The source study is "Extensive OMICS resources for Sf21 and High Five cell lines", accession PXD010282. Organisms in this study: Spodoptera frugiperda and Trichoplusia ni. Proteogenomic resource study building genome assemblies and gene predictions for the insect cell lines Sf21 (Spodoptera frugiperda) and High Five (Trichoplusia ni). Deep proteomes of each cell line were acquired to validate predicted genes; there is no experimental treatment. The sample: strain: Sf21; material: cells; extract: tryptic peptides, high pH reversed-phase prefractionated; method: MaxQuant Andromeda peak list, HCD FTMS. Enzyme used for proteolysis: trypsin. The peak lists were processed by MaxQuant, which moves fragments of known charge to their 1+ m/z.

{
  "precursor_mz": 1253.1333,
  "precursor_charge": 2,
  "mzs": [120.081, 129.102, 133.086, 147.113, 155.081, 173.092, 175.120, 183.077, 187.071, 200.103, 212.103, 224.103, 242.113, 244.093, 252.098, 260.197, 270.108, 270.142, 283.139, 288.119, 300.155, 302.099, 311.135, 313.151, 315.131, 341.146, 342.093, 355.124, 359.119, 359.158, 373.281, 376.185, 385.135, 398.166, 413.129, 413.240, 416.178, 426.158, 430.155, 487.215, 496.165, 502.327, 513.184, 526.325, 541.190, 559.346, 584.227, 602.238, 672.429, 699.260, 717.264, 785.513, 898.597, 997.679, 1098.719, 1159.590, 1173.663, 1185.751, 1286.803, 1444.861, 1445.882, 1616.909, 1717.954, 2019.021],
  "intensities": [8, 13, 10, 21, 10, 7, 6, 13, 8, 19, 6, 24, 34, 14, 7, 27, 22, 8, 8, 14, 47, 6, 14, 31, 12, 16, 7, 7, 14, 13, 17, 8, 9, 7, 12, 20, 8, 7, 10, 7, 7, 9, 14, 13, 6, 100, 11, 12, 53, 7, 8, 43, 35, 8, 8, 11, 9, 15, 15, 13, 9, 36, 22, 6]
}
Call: [+27.9949]-ASTAQDDATGDGTTSTVLLIGELLK, probability 85%
Modified residues: formylation on the N-terminus
Calculated mass: 2504.2494 Da
Error: +1.1 ppm
Measured neutral mass: 2504.252 Da
Identified fragments: y(1) (147.113), y(2) (260.197), y(3) (373.281), y(4) (502.327), y(5) (559.346), y(6) (672.429), y(7) (785.513), y(8) (898.597), y(10) (1098.719), y(11) (1185.751), y(12) (1286.803), y(14) (1444.861), y(16) (1616.909), y(17) (1717.954), b(2) (187.071), b(3) (288.119), b(4) (359.158), b(5) (487.215), b(6) (602.238), b(7) (717.264), y(1)-H2O (129.102), b(3)-H2O (270.108), b(4)-H2O (341.146), b(6)-H2O (584.227), b(7)-H2O (699.260), internal TA-H2O (155.081), internal TA (173.092), internal AQ (200.103), internal QD (244.093), internal IGE (300.155), internal DDA (302.099), internal AQD (315.131), internal QDD (359.119), internal LIGE (413.240), internal TAQD (416.178), internal AQDD (430.155)